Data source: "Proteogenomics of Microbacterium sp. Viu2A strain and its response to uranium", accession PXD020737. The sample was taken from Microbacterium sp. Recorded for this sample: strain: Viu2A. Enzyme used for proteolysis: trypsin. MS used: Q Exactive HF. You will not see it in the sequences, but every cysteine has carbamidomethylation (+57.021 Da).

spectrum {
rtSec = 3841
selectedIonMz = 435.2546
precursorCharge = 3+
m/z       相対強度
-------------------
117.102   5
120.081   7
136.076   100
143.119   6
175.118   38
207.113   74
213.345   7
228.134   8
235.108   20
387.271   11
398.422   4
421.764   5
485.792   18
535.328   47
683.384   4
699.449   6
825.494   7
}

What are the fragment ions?
* 136.076 = immonium Y
* 175.118 = y1
* 207.113 = a2
* 228.134 = internal VQ
* 235.108 = b2
* 387.271 = y3
* 421.764 = y7 2+
* 485.792 = y8 2+
* 535.328 = y9 2+
* 825.494 = y7-NH3

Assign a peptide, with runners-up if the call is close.
1. AYVQAIRDIVR: very high

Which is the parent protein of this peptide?
Aspartyl/glutamyl-tRNA(Asn/Gln) amidotransferase subunit B (gatB, A0AAJ5VEL0, Microbacterium maritypicum), residues 197 to 207.